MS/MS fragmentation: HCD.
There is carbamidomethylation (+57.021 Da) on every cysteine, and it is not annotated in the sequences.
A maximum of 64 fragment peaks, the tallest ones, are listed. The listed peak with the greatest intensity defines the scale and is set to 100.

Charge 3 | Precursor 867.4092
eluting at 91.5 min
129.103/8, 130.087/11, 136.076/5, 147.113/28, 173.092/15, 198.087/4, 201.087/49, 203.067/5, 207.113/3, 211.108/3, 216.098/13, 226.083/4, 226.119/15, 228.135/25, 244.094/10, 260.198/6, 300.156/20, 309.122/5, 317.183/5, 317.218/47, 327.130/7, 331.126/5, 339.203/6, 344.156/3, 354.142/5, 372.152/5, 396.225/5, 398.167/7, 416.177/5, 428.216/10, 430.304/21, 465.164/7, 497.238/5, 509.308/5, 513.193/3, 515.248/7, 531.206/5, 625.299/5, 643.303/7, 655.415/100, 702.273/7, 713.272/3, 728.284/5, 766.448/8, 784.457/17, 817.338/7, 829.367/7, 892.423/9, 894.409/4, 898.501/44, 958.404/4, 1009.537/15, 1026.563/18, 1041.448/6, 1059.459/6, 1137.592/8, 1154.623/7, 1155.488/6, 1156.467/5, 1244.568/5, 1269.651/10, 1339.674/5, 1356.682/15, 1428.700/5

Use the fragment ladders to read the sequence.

Precursor neutral mass is 2599.206 Da (m/z 867.4092, charge state 3+).

Here is the y series, read from the C-terminus and starting from water plus a proton (19.018):
y1 147.113: +128.095 = K
y2 260.198: +113.085 = L/I
y3 317.218: +57.020 = G
y4 430.304: +113.086 = L/I
y6 655.415: +225.111 = tentatively P + Q, order unknown
y7 784.457: +129.042 = E
y8 898.501: +114.044 = N
y9 1026.563: +128.062 = Q
y10 1154.623: +128.060 = Q
y11 1269.651: +115.028 = D
y12 1356.682: +87.031 = S
The gap from the last y ion to the whole peptide (MH+) is 1243.53, which corresponds to unidentified residues

b series, reading in from the N-terminus, initial value a proton (1.007):
b2 201.087: +200.080 = tentatively A + E, order unknown
b3 300.156: +99.069 = V
b4 428.216: +128.060 = Q
b5 515.248: +87.032 = S
b6 643.303: +128.055 = Q
b ion 829.367: +186.064 = tentatively W, or A + D, or E + G, order unknown
b ion 958.404: +129.037 = E
b ion 1059.459: +101.055 = T

From b 1059.459, y 1356.682 and the neutral mass: 185.08 = tentatively A + N, or G + Q, order unknown

That gives (200.080 Da)VQSQ(186.064 Da)ET(185.08 Da)SDQQNE(225.111 Da)LGLK; these steps do not settle the rest. Leu and Ile weigh the same, so both are written L.

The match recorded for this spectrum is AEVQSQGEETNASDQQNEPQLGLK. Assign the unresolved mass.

AE accounts for the 200.080 gap (calc. 200.080).
GE accounts for the 186.064 gap (calc. 186.064).
NA accounts for the 185.08 gap (calc. 185.080).
PQ accounts for the 225.111 gap (calc. 225.111).
Whole peptide: calculated 2599.200 Da, measured 2599.206.

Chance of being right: 99%
Explained peaks:
- 129.103: y1-H2O
- 130.087: y1-NH3
- 147.113: y1
- 173.092: a2
- 198.087: internal-QS-H2O
- 201.087: b2
- 203.067: internal-SD
- 216.098: internal-QS
- 226.119: internal-PQ
- 228.135: internal-VQ
- 244.094: internal-DQ
- 260.198: y2
- 300.156: b3
- 317.218: y3
- 331.126: internal-SDQ
- 339.203: internal-PQL
- 344.156: internal-QSQ
- 372.152: internal-DQQ
- 396.225: internal-PQLG
- 416.177: internal-ETNA
- 428.216: b4
- 430.304: y4
- 497.238: b5-H2O
- 509.308: internal-PQLGL
- 515.248: b5
- 625.299: b6-H2O
- 643.303: b6
- 655.415: y6
- 766.448: y7-H2O
- 784.457: y7
- 829.367: b8
- 898.501: y8
- 958.404: b9
- 1009.537: y9-NH3
- 1026.563: y9
- 1041.448: b10-H2O
- 1059.459: b10
- 1137.592: y10-NH3
- 1154.623: y10
- 1155.488: b11-H2O
- 1156.467: b11-NH3
- 1269.651: y11
- 1356.682: y12